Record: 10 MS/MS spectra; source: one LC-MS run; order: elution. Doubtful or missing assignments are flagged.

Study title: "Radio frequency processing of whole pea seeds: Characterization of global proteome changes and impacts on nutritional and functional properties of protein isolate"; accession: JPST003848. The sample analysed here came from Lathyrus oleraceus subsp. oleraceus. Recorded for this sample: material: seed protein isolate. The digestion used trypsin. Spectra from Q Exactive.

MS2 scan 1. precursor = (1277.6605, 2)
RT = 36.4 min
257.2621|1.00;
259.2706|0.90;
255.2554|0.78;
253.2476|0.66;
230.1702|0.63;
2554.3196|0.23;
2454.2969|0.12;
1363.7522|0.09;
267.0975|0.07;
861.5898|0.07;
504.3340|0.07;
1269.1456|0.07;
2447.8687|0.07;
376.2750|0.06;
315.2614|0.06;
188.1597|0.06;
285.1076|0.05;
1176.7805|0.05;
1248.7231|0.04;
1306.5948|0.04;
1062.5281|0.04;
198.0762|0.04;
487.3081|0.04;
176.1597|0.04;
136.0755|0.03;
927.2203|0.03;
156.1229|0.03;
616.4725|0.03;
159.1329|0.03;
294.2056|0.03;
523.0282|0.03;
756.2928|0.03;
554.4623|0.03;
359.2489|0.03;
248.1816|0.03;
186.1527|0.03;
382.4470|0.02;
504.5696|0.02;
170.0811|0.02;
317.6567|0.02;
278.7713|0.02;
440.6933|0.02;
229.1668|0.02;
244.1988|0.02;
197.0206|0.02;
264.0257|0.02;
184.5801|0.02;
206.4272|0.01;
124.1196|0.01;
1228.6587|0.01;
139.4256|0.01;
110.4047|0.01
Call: unassigned

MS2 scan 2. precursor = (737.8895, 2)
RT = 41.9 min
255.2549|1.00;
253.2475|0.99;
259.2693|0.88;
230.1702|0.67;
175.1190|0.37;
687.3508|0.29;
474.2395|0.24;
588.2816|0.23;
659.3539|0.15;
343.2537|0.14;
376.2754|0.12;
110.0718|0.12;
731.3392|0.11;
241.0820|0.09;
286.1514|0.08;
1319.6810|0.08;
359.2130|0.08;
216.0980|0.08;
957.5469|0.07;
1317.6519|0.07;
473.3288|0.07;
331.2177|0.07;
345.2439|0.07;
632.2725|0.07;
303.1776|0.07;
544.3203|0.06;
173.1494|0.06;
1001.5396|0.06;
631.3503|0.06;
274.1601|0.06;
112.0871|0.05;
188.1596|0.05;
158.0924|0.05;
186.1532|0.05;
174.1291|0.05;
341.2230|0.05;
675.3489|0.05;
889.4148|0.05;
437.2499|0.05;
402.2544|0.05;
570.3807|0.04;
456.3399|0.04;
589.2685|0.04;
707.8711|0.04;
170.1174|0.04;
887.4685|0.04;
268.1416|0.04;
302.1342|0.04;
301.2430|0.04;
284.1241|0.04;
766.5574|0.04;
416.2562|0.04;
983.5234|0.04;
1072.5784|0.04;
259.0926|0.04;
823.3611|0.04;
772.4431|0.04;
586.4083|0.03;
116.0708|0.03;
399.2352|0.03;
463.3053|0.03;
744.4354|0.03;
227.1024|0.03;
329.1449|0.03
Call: none found

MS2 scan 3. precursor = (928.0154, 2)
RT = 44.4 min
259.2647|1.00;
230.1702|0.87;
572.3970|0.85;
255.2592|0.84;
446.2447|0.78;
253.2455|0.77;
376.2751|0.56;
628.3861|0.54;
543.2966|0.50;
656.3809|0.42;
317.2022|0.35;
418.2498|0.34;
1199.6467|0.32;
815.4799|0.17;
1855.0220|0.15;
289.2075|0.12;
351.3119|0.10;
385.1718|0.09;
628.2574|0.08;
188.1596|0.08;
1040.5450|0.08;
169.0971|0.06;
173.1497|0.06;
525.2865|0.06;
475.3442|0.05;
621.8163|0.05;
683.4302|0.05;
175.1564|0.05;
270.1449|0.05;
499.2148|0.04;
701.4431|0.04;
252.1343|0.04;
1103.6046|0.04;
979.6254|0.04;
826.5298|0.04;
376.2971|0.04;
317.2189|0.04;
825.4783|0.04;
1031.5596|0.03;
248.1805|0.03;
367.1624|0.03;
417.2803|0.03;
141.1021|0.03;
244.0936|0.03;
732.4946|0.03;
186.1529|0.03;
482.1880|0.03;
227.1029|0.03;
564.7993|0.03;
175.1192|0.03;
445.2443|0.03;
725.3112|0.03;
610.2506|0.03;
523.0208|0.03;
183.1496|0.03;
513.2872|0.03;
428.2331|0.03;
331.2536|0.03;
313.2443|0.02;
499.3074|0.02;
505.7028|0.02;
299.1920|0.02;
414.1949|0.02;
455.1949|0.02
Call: none found

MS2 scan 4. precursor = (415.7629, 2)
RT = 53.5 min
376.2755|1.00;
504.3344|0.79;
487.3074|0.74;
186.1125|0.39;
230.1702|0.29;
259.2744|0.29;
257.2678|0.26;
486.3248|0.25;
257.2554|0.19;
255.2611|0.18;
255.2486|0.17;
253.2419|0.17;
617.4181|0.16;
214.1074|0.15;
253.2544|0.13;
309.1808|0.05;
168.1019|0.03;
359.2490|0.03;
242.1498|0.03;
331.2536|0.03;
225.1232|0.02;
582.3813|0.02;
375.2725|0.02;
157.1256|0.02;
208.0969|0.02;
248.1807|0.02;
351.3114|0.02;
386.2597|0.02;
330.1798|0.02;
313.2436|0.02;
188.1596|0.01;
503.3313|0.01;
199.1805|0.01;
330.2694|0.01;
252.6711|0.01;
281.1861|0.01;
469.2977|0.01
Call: unassigned

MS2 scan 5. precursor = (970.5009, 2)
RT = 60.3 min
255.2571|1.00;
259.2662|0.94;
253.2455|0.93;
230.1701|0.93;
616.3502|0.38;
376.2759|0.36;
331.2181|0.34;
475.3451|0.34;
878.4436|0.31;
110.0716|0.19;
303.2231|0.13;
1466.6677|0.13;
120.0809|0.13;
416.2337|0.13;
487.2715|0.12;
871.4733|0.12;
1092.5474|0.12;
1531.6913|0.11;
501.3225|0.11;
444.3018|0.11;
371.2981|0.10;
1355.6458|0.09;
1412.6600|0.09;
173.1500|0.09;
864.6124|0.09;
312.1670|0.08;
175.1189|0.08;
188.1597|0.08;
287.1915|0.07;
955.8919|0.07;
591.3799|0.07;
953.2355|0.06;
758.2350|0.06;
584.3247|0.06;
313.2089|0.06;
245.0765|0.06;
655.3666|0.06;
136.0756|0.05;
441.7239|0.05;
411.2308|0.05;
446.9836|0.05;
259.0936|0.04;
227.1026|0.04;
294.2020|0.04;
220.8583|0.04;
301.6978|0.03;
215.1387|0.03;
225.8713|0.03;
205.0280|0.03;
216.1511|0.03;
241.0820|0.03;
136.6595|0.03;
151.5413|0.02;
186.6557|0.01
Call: (tmt)-TIGDFDVDEEDVK(tmt) - 95%
Peak identities: 120.08 -> Imm-F | 230.17 -> whole tag | 303.22 -> a_1 | 331.22 -> b_1 | 376.28 -> y_1 | 444.30 -> b_2 | 475.35 -> y_2 | 501.32 -> b_3 | 616.35 -> b_4 | 878.44 -> b_6 | 1092.55 -> b_8

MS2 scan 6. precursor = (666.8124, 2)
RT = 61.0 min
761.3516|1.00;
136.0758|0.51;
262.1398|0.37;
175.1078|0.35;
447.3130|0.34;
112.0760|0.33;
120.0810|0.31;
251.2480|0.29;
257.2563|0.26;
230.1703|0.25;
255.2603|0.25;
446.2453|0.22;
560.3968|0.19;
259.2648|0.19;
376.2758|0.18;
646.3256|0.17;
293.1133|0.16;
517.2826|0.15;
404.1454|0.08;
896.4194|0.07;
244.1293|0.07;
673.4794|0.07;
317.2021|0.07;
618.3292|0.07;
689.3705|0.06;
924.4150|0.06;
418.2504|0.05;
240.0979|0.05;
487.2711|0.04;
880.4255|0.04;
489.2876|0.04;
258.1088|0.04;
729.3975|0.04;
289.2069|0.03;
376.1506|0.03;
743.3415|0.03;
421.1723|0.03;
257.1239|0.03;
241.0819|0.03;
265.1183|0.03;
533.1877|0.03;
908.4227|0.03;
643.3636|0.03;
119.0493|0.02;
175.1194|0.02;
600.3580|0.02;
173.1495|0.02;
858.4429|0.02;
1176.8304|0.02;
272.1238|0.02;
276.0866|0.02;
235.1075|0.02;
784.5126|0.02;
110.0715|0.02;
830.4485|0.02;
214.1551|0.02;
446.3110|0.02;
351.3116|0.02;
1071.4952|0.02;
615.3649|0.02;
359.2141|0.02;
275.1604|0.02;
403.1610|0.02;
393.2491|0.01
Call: unknown

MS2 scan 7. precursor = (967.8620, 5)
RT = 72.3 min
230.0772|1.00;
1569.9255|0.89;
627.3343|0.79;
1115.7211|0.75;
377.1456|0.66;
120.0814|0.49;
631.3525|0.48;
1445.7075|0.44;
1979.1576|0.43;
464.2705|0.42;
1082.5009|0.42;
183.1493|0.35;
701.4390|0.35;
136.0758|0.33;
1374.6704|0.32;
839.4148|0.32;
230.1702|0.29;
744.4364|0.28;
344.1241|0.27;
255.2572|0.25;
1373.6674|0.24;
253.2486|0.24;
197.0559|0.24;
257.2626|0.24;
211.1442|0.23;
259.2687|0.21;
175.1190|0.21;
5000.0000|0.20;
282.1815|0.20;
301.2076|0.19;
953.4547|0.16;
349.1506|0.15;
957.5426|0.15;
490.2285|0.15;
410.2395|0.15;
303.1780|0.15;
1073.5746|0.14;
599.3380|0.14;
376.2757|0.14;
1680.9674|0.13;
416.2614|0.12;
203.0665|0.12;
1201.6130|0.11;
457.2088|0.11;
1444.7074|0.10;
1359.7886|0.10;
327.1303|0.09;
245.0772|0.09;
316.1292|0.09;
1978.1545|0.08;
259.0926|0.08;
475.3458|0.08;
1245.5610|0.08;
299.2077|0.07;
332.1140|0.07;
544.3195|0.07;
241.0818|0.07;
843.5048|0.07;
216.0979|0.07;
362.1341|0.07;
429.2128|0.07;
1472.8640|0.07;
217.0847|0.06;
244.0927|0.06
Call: (tmt)-AYYPDNEYSDEDDFSDSDEEEIPLAQPIENGK(tmt)PEVK(tmt) - 90%
Peak identities: 120.08 -> Imm-F | 136.08 -> Imm-Y | 230.17 -> whole tag | 282.18 -> internal PLA | 301.21 -> b_1 | 327.13 -> internal PDN | 376.28 -> y_1 | 410.24 -> internal PLAQ | 464.27 -> b_2 | 475.35 -> y_2 | 599.34 -> a_3 | 627.33 -> b_3 | 701.44 -> y_4 | 839.41 -> b_5 | 953.45 -> b_6 | 1082.50 -> b_7 | 1115.72 -> y_6 | 1245.56 -> b_8

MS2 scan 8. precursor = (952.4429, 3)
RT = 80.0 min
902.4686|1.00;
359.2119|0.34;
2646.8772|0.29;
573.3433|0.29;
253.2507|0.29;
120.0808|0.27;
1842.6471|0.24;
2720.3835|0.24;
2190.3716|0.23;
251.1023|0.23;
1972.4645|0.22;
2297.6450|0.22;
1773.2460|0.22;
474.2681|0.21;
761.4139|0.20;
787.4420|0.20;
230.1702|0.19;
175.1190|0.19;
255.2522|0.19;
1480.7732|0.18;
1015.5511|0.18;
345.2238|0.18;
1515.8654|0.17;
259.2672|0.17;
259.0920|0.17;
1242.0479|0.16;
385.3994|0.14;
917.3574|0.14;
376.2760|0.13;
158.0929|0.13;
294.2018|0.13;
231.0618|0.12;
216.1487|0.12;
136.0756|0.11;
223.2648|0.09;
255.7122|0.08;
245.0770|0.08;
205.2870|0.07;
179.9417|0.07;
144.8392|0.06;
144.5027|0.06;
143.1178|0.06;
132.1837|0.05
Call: (tmt)-ELTVDDIEDFDDDDDISTVEGLR - 90%
Peak identities: 120.08 -> Imm-F | 158.09 -> y_1-NH3 | 175.12 -> y_1 | 230.17 -> whole tag | 345.22 -> y_3 | 359.21 -> b_1 | 474.27 -> y_4 | 573.34 -> b_3 | 761.41 -> y_7 | 787.44 -> b_5 | 902.47 -> b_6 | 1015.55 -> b_7

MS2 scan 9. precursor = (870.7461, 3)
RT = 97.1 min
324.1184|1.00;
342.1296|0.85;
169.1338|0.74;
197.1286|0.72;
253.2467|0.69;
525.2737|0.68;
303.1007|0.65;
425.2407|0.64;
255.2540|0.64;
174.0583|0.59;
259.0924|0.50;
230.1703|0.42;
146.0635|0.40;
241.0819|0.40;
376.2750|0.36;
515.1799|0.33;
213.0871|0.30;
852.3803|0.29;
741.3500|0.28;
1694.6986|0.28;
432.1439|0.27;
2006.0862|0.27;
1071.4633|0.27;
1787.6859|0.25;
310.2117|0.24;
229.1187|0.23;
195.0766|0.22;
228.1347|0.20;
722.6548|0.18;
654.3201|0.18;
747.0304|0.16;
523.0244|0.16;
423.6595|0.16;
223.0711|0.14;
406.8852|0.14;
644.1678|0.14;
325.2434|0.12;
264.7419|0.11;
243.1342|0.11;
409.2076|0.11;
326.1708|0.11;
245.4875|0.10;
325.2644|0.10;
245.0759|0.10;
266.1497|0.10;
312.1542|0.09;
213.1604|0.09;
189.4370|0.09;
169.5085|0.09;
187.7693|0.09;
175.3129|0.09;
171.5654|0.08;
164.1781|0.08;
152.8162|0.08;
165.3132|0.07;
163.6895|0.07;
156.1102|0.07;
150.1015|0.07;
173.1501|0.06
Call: [+42.0106]-MEETIPVIDLENLSDQSEC[+45.9877]K[+229.1629] - 90%
Peak identities: 146.06 -> a_1 | 174.06 -> b_1 | 230.17 -> whole tag | 303.10 -> b_2 | 310.21 -> internal IPV | 376.28 -> y_1 | 425.24 -> internal PVID | 432.14 -> b_3 | 515.18 -> b_4-H2O | 525.27 -> y_2 | 654.32 -> y_3 | 741.35 -> y_4 | 852.38 -> y_5-NH3 | 1071.46 -> y_7

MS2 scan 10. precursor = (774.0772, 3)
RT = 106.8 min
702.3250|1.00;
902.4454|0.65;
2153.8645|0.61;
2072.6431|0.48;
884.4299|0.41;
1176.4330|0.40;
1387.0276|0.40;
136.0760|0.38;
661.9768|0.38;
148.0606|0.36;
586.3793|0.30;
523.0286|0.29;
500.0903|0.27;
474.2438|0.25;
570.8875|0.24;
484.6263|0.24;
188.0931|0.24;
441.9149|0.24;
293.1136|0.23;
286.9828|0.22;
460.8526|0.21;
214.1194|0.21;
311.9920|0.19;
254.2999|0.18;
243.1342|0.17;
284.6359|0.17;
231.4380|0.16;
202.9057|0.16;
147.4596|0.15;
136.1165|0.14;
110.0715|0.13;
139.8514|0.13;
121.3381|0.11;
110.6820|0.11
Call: (tmt)-EDNNLSLIEYELVNVVVE - 60%
Peak identities: 136.08 -> Imm-Y | 148.06 -> y_1 | 474.24 -> b_2 | 702.33 -> b_4 | 884.43 -> b_6-H2O | 902.45 -> b_6